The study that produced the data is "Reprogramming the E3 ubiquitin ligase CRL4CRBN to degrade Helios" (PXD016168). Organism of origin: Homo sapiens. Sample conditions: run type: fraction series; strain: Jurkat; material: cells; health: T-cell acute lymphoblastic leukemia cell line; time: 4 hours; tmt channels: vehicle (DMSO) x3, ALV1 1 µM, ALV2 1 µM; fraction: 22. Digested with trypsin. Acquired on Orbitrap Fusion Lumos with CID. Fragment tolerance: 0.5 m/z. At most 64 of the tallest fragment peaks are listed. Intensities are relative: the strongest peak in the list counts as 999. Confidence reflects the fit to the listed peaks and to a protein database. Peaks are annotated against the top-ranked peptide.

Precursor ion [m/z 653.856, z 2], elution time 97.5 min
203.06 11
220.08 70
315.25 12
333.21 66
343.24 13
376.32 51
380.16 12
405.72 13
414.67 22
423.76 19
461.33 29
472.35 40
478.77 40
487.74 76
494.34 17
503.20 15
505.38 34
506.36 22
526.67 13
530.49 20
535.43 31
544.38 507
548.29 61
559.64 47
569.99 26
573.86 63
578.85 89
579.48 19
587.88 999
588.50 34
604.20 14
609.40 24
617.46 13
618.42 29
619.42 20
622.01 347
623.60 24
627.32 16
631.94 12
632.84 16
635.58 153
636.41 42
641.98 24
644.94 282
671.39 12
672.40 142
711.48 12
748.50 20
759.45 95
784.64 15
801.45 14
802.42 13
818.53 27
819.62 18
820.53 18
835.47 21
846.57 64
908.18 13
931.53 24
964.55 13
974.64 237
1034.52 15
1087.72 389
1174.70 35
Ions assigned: y2 +SN 220.08; y3 +L 333.21; y4 +Q 461.33; y5 +S 548.29; y6 +S 635.58; y8 +SL 835.47; b2 +(+229.16)-IE 472.35; b4 +SL 672.40; b5 +S 759.45; b6 +S 846.57; b7 +Q 974.64; b8 +L 1087.72; b9 +S 1174.70; y5-H2O 530.49; y6-NH3 618.42; p-H2O²⁺ 644.94; y6 M+1 636.41
Sequences that fit:
- (+229.16)-IESLSSQLSN [near certain, 99%]
Mods: a TMT 6/10/11-plex tag on the N-terminus
Molecular formula: C52[13C]4H96N13[15N]O21
Calculated mass: 1305.6979 Da
Explained intensity: 38%
Bond coverage: 7 of 9
Source protein: Lamin-B1 (LMNB1, P20700)
Neutral mass: 1305.697 Da
Peptide ends: one end was not made by the enzyme